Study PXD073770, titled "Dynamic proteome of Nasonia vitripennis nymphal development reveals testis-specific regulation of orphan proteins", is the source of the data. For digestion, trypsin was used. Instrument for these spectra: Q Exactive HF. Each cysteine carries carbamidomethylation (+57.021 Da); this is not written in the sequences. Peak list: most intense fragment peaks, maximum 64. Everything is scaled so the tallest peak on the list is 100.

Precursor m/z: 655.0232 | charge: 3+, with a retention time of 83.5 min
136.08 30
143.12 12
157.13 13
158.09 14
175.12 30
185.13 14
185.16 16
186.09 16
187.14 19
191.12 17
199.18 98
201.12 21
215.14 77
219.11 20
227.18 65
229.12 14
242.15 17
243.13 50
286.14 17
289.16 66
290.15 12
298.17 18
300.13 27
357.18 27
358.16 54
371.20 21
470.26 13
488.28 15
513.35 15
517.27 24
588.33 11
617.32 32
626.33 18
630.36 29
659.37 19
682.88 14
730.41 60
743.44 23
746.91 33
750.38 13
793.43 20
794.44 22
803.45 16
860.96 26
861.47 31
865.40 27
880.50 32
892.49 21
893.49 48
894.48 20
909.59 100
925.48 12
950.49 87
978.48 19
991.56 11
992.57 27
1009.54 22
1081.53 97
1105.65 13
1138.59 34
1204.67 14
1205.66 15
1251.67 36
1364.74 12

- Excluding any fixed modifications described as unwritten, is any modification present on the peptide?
  None.

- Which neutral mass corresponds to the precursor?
  (m/z − 1.00728) × 3 = 1962.048 Da.

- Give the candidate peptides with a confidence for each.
  IEDLGAILEEHLILDNR
Reliability: firm

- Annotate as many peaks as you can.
  - a2, 215.14
- y2, 289.16
- b3, 358.16
- b2, 243.13
- y10, 1251.67
- y9, 1138.59
- y13++, 746.91
- y10-H2O++, 617.32
- y7, 880.50
- y15++ isotope, 861.47
- y1, 175.12
- y5, 630.36
- int. DLGA, 357.18
- y15++, 860.96
- y4, 517.27
- y6, 743.44
- y8, 1009.54
- y14-H2O++, 794.44
- y10++, 626.33
- int. LGA, 242.15
- int. DLG, 286.14
- y14++, 803.45
- y11++, 682.88
- y1-NH3, 158.09
- y16++, 925.48
- y11, 1364.74
Looks chimeric with: LAFLDVEAFER (2+, m/z 655.34): b2 185.13, b6 659.37, y6 750.38, y7 865.40, y8 978.48